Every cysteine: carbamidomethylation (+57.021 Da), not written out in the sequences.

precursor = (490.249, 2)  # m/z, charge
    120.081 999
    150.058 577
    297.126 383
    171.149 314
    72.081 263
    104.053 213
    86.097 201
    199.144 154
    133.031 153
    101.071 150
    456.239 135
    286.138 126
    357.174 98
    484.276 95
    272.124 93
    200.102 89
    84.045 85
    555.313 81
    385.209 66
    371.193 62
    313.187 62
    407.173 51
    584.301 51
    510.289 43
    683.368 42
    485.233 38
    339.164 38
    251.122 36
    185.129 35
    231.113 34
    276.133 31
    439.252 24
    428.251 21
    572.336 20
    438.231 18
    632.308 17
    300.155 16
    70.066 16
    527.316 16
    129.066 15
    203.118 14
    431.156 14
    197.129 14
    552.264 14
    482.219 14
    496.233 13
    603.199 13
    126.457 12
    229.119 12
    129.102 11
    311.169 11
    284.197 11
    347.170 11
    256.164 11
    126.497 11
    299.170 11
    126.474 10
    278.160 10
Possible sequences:
1) VVGDLAQFM (confidence 0.99)
PTMs: none
Monoisotopic mass: 978.4845 Da
Share of listed intensity explained: 84%
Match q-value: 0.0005
Observed mass: 978.483 Da
Matched peaks: 120.081: imm F | 150.058: y1 | 297.126: y2 | 171.149: a2 | 72.081: imm V | 104.053: imm M | 86.097: imm L/I | 199.144: b2 | 101.071: imm Q | 286.138: internal GDL | 357.174: internal GDLA | 484.276: b5 | 272.124: internal VGD | 200.102: internal AQ | 84.045: imm Q-NH3 | 555.313: b6 | 385.209: internal VGDL | 371.193: b4 | 313.187: internal LAQ | 407.173: y3-H2O | 683.368: b7 | 185.129: internal LA | 276.133: internal QF | 300.155: internal DLA | 527.316: a6 | 229.119: internal DL | 347.170: internal AQF | 256.164: b3

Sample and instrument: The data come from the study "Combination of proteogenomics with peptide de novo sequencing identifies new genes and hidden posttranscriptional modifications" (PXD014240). Source organism: Sordaria macrospora. Recorded for this sample: strain: R19027 (wild type); genotype: wild type; genome: PRJNA391581; material: mycelium; time: 7 days; medium: BMM liquid medium; method: trypsin digestion, pH 8. The proteins had been digested by trypsin.